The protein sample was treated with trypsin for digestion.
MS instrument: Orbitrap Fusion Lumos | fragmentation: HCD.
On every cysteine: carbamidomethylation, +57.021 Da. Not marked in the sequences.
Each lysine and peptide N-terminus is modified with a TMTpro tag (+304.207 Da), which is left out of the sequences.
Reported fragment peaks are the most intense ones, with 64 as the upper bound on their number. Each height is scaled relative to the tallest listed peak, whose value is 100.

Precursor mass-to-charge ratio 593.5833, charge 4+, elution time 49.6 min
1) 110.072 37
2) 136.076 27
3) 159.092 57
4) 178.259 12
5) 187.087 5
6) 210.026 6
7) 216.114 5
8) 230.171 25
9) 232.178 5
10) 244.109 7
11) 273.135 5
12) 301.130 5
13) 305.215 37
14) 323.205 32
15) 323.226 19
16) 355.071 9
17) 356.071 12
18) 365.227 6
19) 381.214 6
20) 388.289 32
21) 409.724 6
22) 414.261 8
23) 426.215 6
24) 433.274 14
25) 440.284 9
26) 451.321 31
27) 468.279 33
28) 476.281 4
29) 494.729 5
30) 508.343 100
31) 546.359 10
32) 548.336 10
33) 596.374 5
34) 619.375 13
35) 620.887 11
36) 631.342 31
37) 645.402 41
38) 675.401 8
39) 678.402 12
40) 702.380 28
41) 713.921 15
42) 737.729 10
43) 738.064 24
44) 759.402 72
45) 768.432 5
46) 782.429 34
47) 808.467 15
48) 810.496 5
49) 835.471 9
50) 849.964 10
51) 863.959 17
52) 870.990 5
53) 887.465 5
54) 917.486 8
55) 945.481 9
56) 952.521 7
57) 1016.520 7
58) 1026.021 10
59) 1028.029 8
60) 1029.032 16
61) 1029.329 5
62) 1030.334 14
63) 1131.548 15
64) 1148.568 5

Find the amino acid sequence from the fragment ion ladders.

The precursor at m/z 593.5833, charge 4+, has a neutral mass of 2370.304 Da.

Start at 19.018 (water plus a proton) and follow the y series from the C-terminus:
y1 451.321: +432.303 = K(+304.21)
y2 508.343: +57.022 = G
y3 645.402: +137.059 = H
y4 808.467: +163.065 = Y
From the last y ion to the whole peptide (MH+): 1562.84 = residues not identified by this step

b ladder, read from the N-terminal end, beginning with a proton (1.007):
b1 468.279: +467.272 = Y with the terminal +304.21
b2 631.342: +163.063 = Y
b3 702.380: +71.038 = A
b4 759.402: +57.022 = G
b5 945.481: +186.079 = W
b6 1016.520: +71.039 = A
b7 1131.548: +115.028 = D

Between the cleavages of b 1131.548 and y 808.467, by the precursor mass: 432.30 = K(+304.21)

Calculated mass 2370.294 Da; matched peptide YYAGWADKYHGK.

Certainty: 0.99
Annotated peaks:
508.343: y2
759.402: b4
159.092: W immonium
645.402: y3
110.072: H immonium
305.215: cleaved tag
782.429: b8²⁺
468.279: b1
323.205: y3²⁺
631.342: b2
451.321: y1
702.380: b3
136.076: Y immonium
863.959: b9²⁺
713.921: y7²⁺
808.467: y4
1131.548: b7
619.375: internal-ADK
678.402: y6²⁺
620.887: y5²⁺
548.336: internal-DK
945.481: b5
835.471: y9²⁺
440.284: a1
917.486: a5
414.261: y5³⁺
1016.520: b6
952.521: y11²⁺
244.109: internal-GW
870.990: y10²⁺
596.374: internal-KY
216.114: internal-GW-CO
301.130: internal-YH
273.135: internal-YH-CO
476.281: y7³⁺